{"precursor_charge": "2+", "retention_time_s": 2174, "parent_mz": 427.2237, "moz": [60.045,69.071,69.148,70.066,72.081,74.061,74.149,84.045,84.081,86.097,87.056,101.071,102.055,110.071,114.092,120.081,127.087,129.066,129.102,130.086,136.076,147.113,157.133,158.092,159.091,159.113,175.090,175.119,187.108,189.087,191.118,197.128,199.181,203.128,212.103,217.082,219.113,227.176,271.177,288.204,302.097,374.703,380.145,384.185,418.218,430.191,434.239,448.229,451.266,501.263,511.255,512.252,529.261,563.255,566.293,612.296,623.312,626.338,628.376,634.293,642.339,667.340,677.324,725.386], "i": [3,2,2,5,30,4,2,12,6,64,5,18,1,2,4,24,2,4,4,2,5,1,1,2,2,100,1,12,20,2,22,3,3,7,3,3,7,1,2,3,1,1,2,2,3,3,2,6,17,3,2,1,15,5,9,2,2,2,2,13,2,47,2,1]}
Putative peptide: SVTDYLR
Posterior probability: 0.99
Modified residues: none | Chemical formula: C37H60N10O13 | Bonds covered: 5 of 6 | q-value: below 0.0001 | Source protein: Sarcosine oxidase, gamma subunit (Pden_0516, A1AZD4) | Order not shown by the fragments: S1-V2
Assigned peaks: 60.045 is a1, 72.081 is imm(V), 74.061 is imm(T), 86.097 is imm(L/I), 136.076 is imm(Y), 158.092 is y1-17, 159.113 is a2, 175.119 is y1, 187.108 is b2, 189.087 is int. TD-28, 217.082 is int. TD, 271.177 is y2-17, 288.204 is y2, 374.703 is y6-18^2, 380.145 is int. TDY, 418.218 is prec-18^2, 434.239 is y3-17, 451.266 is y3, 566.293 is y4, 667.340 is y5

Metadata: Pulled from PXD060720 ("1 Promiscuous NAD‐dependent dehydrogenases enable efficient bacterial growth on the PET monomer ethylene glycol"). Organism(s): Paracoccus denitrificans SD1. Proteins were digested with trypsin. Instrument: Orbitrap Exploris 480 (fragmentation by HCD).